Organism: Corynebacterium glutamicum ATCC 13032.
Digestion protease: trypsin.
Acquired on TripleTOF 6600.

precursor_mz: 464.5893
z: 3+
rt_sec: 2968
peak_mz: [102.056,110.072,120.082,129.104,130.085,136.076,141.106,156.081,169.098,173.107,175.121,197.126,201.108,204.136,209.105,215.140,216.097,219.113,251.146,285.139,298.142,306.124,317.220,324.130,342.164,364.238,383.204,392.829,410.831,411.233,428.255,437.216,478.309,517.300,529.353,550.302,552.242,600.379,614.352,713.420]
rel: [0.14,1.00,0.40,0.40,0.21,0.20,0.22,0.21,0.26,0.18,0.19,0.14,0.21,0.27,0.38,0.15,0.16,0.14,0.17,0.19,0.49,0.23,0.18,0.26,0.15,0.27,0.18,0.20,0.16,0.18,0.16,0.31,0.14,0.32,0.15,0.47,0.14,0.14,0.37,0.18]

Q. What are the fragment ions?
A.
y2 +GK: 204.136
y3 +I: 317.220
y5 +AE: 517.300
y6 +P: 614.352
b3 +IIH: 364.238
b5 +AD: 550.302
y1-H2O: 129.104
y1-NH3: 130.085
y4-H2O: 428.255
int(PAE): 298.142
int(HAD): 324.130
int(IHAD): 437.216
Imm-E: 102.056
Imm-H: 110.072

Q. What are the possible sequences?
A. {"IIHADIDPAEIGK": "secure, 99%"}

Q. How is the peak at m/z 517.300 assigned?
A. m/z 517.300 is assigned as y5, that is, the last 5 residues (AEIGK), charge 1+.

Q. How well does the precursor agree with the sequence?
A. m/z (calc) = 464.5892; error = +0.3 ppm.

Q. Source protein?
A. Acetolactate synthase large subunit (ilvB, P42463), residues 320 to 332.